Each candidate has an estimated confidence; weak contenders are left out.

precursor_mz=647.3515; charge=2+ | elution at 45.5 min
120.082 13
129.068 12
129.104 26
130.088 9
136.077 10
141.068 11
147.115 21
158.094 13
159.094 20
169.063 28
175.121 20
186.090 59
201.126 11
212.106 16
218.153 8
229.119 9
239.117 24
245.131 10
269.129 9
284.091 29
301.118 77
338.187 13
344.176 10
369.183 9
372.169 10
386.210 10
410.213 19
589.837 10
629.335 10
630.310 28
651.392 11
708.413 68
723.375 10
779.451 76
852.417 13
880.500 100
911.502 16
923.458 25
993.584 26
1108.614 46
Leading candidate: GQDLTAGSIIYR
Certainty: confident, 99%
Elemental formula: C56H92N16O19 | Bonds covered: 8 of 11 | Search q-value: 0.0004 | Neutral mass: 1292.688 Da | Peptide ends: one end was not made by the enzyme | Order not shown by the fragments: G1-Q2, S8-I10
Peaks accounted for:
int. AG: 129.068
imm. Y: 136.077
a2: 158.094
b2-NH3: 169.063
y1: 175.121
b2: 186.090
int. SI: 201.126
int. DL: 229.119
b3-NH3: 284.091
b3: 301.118
y2: 338.187
y5: 651.392
y6: 708.413
y7: 779.451
y8: 880.500
y9: 993.584
y10: 1108.614

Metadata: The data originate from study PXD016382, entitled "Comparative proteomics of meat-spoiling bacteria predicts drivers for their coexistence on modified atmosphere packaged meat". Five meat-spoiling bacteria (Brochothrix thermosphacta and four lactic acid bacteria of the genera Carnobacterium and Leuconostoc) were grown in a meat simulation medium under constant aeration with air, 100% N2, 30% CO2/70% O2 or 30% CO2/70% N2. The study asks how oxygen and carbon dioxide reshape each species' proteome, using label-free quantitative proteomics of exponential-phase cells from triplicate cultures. Recorded for this sample: material: bacterial cells; medium: meat simulation medium; time: exponential growth phase. The sample was digested using trypsin. Note that the data were acquired on Q Exactive HF-X with HCD fragmentation.